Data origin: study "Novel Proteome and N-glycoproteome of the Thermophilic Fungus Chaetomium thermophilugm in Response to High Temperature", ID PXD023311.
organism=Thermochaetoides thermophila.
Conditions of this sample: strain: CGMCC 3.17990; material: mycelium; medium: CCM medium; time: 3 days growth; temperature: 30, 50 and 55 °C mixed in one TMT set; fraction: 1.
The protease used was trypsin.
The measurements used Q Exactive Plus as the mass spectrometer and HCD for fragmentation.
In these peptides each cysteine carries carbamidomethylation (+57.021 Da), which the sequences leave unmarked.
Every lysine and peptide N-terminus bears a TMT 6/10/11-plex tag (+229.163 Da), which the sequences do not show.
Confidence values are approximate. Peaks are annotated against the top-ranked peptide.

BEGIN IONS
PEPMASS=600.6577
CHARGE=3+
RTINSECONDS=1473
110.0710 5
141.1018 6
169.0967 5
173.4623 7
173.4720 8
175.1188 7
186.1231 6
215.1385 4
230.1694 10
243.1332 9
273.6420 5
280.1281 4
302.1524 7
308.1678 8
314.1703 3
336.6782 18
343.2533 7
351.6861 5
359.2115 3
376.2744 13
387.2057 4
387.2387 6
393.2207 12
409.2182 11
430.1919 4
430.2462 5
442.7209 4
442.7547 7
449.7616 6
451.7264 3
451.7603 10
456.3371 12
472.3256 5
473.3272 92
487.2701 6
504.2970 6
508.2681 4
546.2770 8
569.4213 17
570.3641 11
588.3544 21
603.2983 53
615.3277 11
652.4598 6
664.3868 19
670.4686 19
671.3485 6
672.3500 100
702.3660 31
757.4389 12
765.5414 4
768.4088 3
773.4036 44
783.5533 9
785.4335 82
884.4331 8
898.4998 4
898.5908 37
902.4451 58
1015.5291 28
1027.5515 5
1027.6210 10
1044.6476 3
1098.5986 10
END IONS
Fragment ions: y1 +R = 175.1188; y3 +YA = 409.2182; y4 +H = 546.2770; y4++ = 273.6420; y5 +G = 603.2983; y5++ = 302.1524; y6 +V = 702.3660; y6++ = 351.6861; y7 +A = 773.4036; y7++ = 387.2057; y8 +E = 902.4451; y8++ = 451.7264; y9 +L = 1015.5291; y9++ = 508.2681; b1 +E = 359.2115; b2 +A = 430.2462; b3 +G = 487.2701; b4 +Q = 615.3277; b5 +G = 672.3500; b6 +L = 785.4335; b8 +LE = 1027.5515; b9 +A = 1098.5986; y8-H2O = 884.4331; y8-H2O++ = 442.7209; b6-NH3 = 768.4088; a6 = 757.4389; internal-LE-CO = 215.1385; internal-LE = 243.1332; internal-LEA = 314.1703; imm(H) = 110.0710; intact tag = 230.1694
Proposed sequence: EAGQGLLEAVGHYAR
Estimated probability: 0.99
Elemental formula: C76[13C]4H127N22[15N]O24
Intensity explained: 58%
Bond coverage: 13 of 14
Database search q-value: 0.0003
Protein: Peptidase C14 caspase domain-containing protein (CTHT_0074520, G0SI51)
Species: Chaetomium thermophilum
Observed mass: 1798.951 Da
Order not fixed by the main ion series: Y13-A14